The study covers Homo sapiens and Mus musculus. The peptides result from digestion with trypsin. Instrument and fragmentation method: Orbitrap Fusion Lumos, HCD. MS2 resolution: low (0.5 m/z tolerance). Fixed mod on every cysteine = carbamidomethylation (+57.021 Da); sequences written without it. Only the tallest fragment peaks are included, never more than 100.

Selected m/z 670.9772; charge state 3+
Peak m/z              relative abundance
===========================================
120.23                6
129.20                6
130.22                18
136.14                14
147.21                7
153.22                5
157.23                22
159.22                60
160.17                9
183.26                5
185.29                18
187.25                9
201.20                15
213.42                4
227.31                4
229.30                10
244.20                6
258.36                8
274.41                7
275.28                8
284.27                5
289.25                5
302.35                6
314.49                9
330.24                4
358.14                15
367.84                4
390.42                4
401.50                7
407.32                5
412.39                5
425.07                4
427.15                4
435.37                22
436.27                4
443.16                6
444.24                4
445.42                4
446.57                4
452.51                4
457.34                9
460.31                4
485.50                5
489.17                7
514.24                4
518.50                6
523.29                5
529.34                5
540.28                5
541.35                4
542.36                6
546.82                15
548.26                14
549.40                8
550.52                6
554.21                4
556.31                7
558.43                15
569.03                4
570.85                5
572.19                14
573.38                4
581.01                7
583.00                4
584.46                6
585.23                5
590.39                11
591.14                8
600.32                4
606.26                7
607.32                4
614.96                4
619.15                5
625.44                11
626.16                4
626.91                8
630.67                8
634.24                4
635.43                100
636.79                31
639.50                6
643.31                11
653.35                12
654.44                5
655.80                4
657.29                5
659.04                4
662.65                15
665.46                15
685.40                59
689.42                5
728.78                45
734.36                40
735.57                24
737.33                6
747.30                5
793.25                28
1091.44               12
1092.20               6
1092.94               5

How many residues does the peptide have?
Residue count: 16.

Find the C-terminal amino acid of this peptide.
Lysine (K).

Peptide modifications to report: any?
No, there is none to report.

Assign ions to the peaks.
y1 147.21
y2 275.28
y3 435.37
y4 548.26
y5 635.43
y6 734.36
y11^2+ 728.78
y12^2+ 793.25
b4 427.15
b5 556.31
b6 685.40
b9 1091.44
y1-NH3 130.22
a2 183.26
imm Y 136.14
imm W 159.22
y3 13C 436.27

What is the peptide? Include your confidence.
IPDTEEYQDWVSLCQK (99%)

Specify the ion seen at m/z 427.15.
At m/z 427.15 the ion is b4, which denotes the first 4 residues (IPDT), charge 1+.

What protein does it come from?
Interphotoreceptor matrix proteoglycan 1 (Impg1, Q8R1W8, Mus musculus), residues 116 to 131.